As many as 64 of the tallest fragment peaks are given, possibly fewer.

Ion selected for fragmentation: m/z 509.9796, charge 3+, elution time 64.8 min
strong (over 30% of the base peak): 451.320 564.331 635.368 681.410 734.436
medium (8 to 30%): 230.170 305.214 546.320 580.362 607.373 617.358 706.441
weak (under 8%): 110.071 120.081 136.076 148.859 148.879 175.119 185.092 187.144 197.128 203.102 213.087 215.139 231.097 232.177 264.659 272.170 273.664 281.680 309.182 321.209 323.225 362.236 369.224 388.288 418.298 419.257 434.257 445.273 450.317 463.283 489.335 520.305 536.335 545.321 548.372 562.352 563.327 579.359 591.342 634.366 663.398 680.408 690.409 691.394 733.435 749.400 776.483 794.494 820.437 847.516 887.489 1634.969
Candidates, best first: {"[+304.2071]-GTTAVLTEK[+304.2071]": "99%"}
PTMs: a TMTpro tag on the N-terminus and a TMTpro tag on K9
Calculated monoisotopic mass: 1526.9165 Da
Mass error: +0.3 ppm
Intensity explained: 77%
Protein: Proteasome subunit beta type-7 (Psmb7, P70195)
Position in protein: 250-258
Neutral mass: 1526.917 Da
Order not shown by the fragments: none
What each peak is: 185.092 is internal TT-H2O; 187.144 is internal LT-CO; 197.128 is internal LT-H2O; 203.102 is internal TT; 213.087 is internal TE-H2O; 215.139 is internal LT; 231.097 is internal TE; 281.680 is y2-H2O++; 305.214 is whole tag; 362.236 is b1+; 445.273 is b2-H2O+; 451.320 is y1+; 463.283 is b2+; 536.335 is a3+; 546.320 is b3-H2O+; 562.352 is y2-H2O+; 564.331 is b3+; 580.362 is y2+; 607.373 is a4+; 617.358 is b4-H2O+; 635.368 is b4+; 663.398 is y3-H2O+; 681.410 is y3+; 706.441 is a5+; 734.436 is b5+; 776.483 is y4-H2O+; 794.494 is y4+; 847.516 is b6+

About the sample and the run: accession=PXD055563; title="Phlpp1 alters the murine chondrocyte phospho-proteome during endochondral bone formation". Organism of origin: Mus musculus. Sample conditions: material: chondrocytes; extract: total protein (unenriched); fraction: 06. Protein cleavage by trypsin. These spectra were measured on Orbitrap Fusion Lumos.